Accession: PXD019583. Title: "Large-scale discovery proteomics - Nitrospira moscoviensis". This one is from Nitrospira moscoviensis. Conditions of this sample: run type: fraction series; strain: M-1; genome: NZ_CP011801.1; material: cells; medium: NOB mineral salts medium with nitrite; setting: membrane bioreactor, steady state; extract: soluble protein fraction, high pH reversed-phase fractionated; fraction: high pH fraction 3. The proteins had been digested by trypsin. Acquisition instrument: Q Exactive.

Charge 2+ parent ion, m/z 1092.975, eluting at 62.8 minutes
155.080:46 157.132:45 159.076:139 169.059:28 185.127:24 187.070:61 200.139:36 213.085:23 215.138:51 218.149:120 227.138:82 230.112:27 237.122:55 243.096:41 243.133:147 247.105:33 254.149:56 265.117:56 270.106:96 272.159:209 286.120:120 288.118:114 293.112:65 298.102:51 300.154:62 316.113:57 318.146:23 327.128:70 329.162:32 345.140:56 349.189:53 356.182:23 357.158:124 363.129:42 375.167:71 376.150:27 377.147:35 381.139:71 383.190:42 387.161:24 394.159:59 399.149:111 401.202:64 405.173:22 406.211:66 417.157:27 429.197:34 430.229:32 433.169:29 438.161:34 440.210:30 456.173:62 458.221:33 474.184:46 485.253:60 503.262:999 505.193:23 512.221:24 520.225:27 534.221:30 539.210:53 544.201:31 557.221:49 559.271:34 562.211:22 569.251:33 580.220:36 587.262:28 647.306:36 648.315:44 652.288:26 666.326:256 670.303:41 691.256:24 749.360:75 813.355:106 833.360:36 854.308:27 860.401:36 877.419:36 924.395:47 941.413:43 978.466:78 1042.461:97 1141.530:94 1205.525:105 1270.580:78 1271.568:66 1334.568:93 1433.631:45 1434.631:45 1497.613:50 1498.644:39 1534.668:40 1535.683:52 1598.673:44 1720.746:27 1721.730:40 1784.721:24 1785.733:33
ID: SAIEGETYEYTQM(ox)YPGMAK
Confidence: 0.99
Mods: oxidation on M13 | Elemental formula: C95H141N21O34S2 | Explained intensity: 76% | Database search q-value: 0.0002 | Protein match: Rubrerythrin (rbr, A0A0K2GJA4) | Position in protein: 86-104 | Order not fixed by the main ion series: S1-A2, A18-K19
Annotation: 155.080 [int(PG)] | 157.132 [int(AI-CO)] | 159.076 [b2] | 169.059 [int(EG-H2O)] | 185.127 [int(AI)] | 187.070 [int(EG)] | 200.139 [y2-H2O] | 215.138 [int(IE-CO)] | 218.149 [y2] | 230.112 [int(TQ)] | 237.122 [int(TY-CO)] | 243.133 [int(IE)] | 247.105 [int(TY-H2O)] | 254.149 [b3-H2O] | 265.117 [int(TY)] | 270.106 [int(GET-H2O)] | 272.159 [b3] | 286.120 [int(PGM)] | 288.118 [int(GET)] | 293.112 [int(YE)] | 298.102 [int(EGE-H2O)] | 300.154 [int(IEG)] | 316.113 [int(EGE)] | 349.189 [y3] | 357.158 [int(PGMA)] | 376.150 [int(ETY-H2O)] | 377.147 [int(TQM(ox))] | 383.190 [b4-H2O] | 394.159 [int(ETY)] | 401.202 [b4] | 406.211 [y4] | 417.157 [int(EGET)] | 429.197 [int(IEGE)] | 430.229 [a5] | 438.161 [int(YEY-H2O)] | 440.210 [b5-H2O] | 456.173 [int(YEY)] | 458.221 [b5] | 503.262 [y5] | 557.221 [int(TYEY)] | 559.271 [a6] | 569.251 [b6-H2O] | 587.262 [b6] | 666.326 [y6] | 670.303 [b7-H2O] | 749.360 [y7-CH4SO] | 813.355 [y7] | 833.360 [b8-H2O] | 877.419 [y8-CH4SO] | 924.395 [y8-NH3] | 941.413 [y8] | 978.466 [y9-CH4SO] | 1042.461 [y9] | 1141.530 [y10-CH4SO] | 1205.525 [y10] | 1334.568 [y11] | 1433.631 [y12-CH4SO] | 1434.631 [y12-CH4SO isotope] | 1497.613 [y12] | 1598.673 [y13] | 1720.746 [y15-CH4SO] | 1784.721 [y15] | 1785.733 [y15 isotope]